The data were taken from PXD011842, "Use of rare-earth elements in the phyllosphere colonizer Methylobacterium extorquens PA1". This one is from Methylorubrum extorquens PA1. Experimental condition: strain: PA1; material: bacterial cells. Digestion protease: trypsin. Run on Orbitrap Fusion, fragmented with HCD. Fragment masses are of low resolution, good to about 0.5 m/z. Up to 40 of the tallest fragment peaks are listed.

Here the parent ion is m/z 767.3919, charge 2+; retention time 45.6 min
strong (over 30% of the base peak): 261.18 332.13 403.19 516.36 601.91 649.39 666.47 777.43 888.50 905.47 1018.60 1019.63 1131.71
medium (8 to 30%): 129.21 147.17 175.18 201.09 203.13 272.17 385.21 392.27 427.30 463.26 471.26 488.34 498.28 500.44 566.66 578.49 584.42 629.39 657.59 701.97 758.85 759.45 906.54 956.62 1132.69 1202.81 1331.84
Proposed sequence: MAEALIQKADAMGGK (prob. 99%)
PTMs: none
Formula: C64H112N18O21S2
Monoisotopic mass: 1532.7691 Da
Error: +0.1 ppm
Backbone bonds with an ion: 13 of 14
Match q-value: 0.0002
Protein match: CoA ester lyase (mclA, P71503)
Taxon: Methylorubrum extorquens
Observed mass: 1532.769 Da
Order not fixed by the main ion series: none
Peak assignments: 147.17: y1+ | 261.18: y3+ | 392.27: y4+ | 463.26: y5+ | 578.49: y6+ | 649.39: y7+ | 777.43: y8+ | 905.47: y9+ | 1018.60: y10+ | 1131.71: y11+ | 566.66: y11++ | 1202.81: y12+ | 601.91: y12++ | 1331.84: y13+ | 666.47: y13++ | 701.97: y14++ | 203.13: b2+ | 332.13: b3+ | 403.19: b4+ | 516.36: b5+ | 629.39: b6+ | 956.62: b9+ | 129.21: y1-H2O+ | 888.50: y9-NH3+ | 385.21: b4-H2O+ | 498.28: b5-H2O+ | 175.18: a2+ | 488.34: a5+ | 657.59: y13-H2O++ or b13-NH3++ | 906.54: y9+ iso1 | 1019.63: y10+ iso1 | 1132.69: y11+ iso1